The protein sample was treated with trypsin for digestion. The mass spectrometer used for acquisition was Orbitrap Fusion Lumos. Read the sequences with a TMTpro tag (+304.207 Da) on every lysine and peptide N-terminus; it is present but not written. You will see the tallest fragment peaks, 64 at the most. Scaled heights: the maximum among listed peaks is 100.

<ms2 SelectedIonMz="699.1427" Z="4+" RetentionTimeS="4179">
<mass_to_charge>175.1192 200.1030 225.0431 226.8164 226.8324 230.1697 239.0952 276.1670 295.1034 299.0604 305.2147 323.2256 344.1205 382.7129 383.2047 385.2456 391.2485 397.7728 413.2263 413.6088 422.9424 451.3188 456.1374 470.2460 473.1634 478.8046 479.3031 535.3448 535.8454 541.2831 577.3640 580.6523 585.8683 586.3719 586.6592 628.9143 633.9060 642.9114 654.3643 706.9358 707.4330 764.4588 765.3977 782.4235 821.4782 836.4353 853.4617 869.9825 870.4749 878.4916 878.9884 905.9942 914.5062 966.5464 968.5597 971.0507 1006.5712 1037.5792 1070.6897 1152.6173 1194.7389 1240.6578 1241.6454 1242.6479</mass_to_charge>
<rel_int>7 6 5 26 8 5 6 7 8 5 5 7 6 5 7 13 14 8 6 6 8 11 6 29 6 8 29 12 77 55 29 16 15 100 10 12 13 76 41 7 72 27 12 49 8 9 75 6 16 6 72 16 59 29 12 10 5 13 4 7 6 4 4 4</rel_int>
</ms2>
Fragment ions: 175.1192: y(1); 276.1670: y(2); 413.2263: y(3); 470.2460: y(4); 541.2831: y(5); 654.3643: y(6); 782.4235: y(7); 853.4617: y(8); 966.5464: y(9); 1037.5792: y(10); 1152.6173: y(11); 397.7728: b(2)^2; 479.3031: b(3)^2; 1070.6897: b(4); 535.8454: b(4)^2; 586.3719: b(5)^2; 642.9114: b(6)^2; 707.4330: b(7)^2; 764.4588: b(8)^2; 821.4782: b(9)^2; 878.9884: b(10)^2; 914.5062: b(11)^2; 971.0507: b(12)^2; 1006.5712: b(13)^2; 765.3977: y(7)-17; 382.7129: y(7)-18^2; 383.2047: y(7)-17^2; 836.4353: y(8)-17; 577.3640: b(5)-18^2; 633.9060: b(6)-18^2; 869.9825: b(10)-18^2; 870.4749: b(10)-17^2; 905.9942: b(11)-17^2; 200.1030: internal AQ; 344.1205: internal NND; 473.1634: internal ENND; 305.2147: whole tag
Likeliest peptide: GKYITIENNDALAQLAGHTR
Match confidence: almost certain
PTMs: only the fixed ones | Formula: C110[13C]14H203N31[15N]4O37 | Theoretical neutral mass: 2792.5430 Da | Bond coverage: 18 of 19 | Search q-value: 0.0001 | Stretches of unproven order: G1-K2